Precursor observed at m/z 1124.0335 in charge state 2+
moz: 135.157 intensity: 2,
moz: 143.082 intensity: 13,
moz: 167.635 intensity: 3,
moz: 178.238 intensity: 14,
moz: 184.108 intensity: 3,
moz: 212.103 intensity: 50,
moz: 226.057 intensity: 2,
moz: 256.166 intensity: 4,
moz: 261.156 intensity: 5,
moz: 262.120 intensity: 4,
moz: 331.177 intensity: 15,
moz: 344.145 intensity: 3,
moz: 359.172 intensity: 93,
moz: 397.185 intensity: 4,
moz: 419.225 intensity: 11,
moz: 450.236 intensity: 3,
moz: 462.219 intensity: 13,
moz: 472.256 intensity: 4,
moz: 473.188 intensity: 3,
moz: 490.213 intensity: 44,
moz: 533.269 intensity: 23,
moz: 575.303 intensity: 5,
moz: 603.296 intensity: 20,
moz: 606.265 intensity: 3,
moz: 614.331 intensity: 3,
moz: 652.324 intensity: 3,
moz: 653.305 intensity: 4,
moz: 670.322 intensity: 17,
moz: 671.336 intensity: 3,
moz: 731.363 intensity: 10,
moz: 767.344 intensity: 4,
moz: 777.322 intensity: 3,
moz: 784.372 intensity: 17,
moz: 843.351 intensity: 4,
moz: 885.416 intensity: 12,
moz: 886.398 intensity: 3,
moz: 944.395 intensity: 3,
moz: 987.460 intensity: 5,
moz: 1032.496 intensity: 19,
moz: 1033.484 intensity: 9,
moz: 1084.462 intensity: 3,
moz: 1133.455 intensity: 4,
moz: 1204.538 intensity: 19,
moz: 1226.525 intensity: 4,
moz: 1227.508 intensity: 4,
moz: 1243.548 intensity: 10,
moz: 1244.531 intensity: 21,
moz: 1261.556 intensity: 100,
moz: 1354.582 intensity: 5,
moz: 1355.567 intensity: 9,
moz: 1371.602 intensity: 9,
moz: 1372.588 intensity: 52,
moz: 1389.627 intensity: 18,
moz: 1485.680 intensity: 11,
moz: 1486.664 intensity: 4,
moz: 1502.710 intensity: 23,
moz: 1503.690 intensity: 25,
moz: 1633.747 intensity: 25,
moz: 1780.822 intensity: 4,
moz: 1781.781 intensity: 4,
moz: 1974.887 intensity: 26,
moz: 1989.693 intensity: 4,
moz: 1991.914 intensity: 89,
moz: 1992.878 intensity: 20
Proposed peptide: [Carbamyl]-VIPNFMLQGGDFTNHNGTGGK
Certainty: 80%
Precursor neutral mass: 2246.052 Da
Peaks accounted for: 261.156 (y3) | 419.225 (y5) | 533.269 (y6) | 670.322 (y7) | 784.372 (y8) | 885.416 (y9) | 1032.496 (y10) | 1204.538 (y12) | 1261.556 (y13) | 1389.627 (y14) | 1502.710 (y15) | 1633.747 (y16) | 1780.822 (y17) | 1991.914 (y19) | 143.082 (b1) | 256.166 (b2) | 614.331 (b5) | 652.324 (y7-18) | 653.305 (y7-17) | 767.344 (y8-17) | 1243.548 (y13-18) | 1244.531 (y13-17) | 1371.602 (y14-18) | 1372.588 (y14-17) | 1485.680 (y15-17) | 1974.887 (y19-17) | 987.460 (y19-18^2) | 450.236 (b4-17) | 184.108 (int. PN-28) | 212.103 (int. PN) | 262.120 (int. NF) | 359.172 (int. PNF) | 472.256 (int. IPNF) | 490.213 (int. PNFM) | 603.296 (int. PNFML)

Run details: Species listed for the study: Spodoptera frugiperda and Trichoplusia ni. Sample details: strain: High Five; material: cells; extract: tryptic peptides, high pH reversed-phase prefractionated; method: MaxQuant Andromeda peak list, HCD FTMS. Digest: trypsin. Where isotope peaks gave a fragment's charge, it was converted to its singly charged m/z.